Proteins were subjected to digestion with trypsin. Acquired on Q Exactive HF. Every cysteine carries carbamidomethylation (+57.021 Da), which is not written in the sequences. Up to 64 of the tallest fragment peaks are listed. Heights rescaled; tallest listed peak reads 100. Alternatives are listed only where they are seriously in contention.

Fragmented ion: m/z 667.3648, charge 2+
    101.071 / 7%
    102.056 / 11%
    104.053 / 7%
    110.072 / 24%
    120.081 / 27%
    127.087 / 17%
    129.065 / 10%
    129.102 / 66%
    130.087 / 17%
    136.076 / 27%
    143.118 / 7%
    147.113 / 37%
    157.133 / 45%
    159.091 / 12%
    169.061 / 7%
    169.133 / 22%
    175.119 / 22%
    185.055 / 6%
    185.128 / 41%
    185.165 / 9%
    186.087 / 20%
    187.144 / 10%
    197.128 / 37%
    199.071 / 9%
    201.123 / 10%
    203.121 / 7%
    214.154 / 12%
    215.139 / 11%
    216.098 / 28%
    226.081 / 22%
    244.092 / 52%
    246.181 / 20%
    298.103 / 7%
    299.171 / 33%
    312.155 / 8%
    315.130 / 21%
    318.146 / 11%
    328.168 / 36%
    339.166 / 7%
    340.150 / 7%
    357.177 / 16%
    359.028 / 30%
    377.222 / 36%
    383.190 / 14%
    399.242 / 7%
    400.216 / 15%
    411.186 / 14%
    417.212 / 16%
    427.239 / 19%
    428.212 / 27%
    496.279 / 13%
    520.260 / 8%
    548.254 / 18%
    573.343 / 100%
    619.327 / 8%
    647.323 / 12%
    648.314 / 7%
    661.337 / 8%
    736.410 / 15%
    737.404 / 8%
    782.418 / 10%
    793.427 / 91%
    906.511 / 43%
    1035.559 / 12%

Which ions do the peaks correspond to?
immonium E (102.056), immonium M (104.053), y1-18 (129.102), y1-17 (130.087), immonium Y (136.076), y1 (147.113), a2 (157.133), PV-28 internal (169.133), b2 (185.128), AN internal (186.087), PV internal (197.128), NE-28 internal (216.098), NE-18 internal (226.081), NE internal (244.092), y2 (246.181), b3 (299.171), ANE internal (315.130), GYP internal (318.146), PVM internal (328.168), NEI-18 internal (339.166), NEI internal (357.177), y3 (377.222), a4 (400.216), b4-17 (411.186), GYPV internal (417.212), PVMV internal (427.239), b4 (428.212), y5 (573.343), y6 (736.410), y7 (793.427), y8 (906.511), y9 (1035.559)

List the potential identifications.
LANEIGYPVMVK
Confidence: secure

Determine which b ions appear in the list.
b2, b3 and b4.

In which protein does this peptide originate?
Propionyl-CoA carboxylase alpha chain, mitochondrial (DPMN_138067, A0A9D4JEA1), residues 179 to 190.

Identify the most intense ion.
The peak at m/z 573.343 is assigned to y5, which represents the last 5 residues (PVMVK), charge 1+.

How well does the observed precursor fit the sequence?
Referenced to the computed m/z of 667.3629, the error is +2.9 ppm.